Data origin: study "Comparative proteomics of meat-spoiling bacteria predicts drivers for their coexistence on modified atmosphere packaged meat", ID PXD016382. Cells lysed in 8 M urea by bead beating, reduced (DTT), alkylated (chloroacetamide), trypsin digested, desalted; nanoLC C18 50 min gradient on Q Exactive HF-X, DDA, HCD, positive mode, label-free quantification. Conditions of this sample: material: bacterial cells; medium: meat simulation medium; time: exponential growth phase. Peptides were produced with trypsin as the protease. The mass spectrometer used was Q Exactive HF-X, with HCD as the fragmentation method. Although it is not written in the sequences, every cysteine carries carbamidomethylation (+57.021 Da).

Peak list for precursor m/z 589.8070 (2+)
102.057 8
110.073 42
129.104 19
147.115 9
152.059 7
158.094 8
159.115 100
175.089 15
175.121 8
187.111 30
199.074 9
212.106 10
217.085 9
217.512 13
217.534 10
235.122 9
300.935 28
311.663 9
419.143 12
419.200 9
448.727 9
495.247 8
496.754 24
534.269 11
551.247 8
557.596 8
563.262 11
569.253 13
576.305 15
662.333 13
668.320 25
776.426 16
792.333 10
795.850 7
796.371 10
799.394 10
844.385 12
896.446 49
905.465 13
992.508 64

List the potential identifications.
SVSESLGDEKK, 99%

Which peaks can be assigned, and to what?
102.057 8 immonium E
110.073 42 ?
129.104 19 y1-H2O+
147.115 9 y1+
152.059 7 ?
158.094 8 ?
159.115 100 a2+
175.089 15 ?
175.121 8 ?
187.111 30 b2+
199.074 9 ?
212.106 10 ?
217.085 9 ?
217.512 13 ?
217.534 10 ?
235.122 9 ?
300.935 28 ?
311.663 9 ?
419.143 12 ?
419.200 9 ?
448.727 9 ?
495.247 8 ?
496.754 24 y9++
534.269 11 ?
551.247 8 ?
557.596 8 ?
563.262 11 ?
569.253 13 ?
576.305 15 y5+
662.333 13 ?
668.320 25 ?
776.426 16 y7+
792.333 10 ?
795.850 7 ?
796.371 10 ?
799.394 10 ?
844.385 12 ?
896.446 49 ?
905.465 13 y8+
992.508 64 y9+

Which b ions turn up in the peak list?
b2.